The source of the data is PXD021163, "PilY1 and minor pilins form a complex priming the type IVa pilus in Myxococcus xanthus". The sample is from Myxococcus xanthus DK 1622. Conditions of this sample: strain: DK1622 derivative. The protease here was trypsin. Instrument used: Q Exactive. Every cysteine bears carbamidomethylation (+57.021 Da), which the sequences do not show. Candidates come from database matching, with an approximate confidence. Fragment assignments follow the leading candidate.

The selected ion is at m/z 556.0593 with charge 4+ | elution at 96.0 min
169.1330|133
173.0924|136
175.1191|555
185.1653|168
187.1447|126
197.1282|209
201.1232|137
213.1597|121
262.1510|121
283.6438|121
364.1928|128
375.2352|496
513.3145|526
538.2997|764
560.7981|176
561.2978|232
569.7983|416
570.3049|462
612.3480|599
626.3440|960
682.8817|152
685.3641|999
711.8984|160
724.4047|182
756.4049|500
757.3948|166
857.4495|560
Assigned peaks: y1 175.1191, y2 262.1510, y3 375.2352, y4 538.2997, y5 685.3641, y6 756.4049, y7 857.4495, b5 612.3480, b6^2 364.1928, b10^2 569.7983, b11^2 626.3440, b12^2 682.8817, b10-18^2 560.7981, b10-17^2 561.2978, b13-18^2 724.4047, int. TA 173.0924, int. SL 201.1232, b10^2 isotope 570.3049
Proposed peptide: RGEIRDNLPSLLTAFYLSR - 0.99
Mods: none; Precursor mass error: +3.0 ppm; Intensity explained: 81%; Cleavages seen: 11 of 18; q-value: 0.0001; From protein: Response regulator (MXAN_6627, Q1CXX8); Residues: 241-259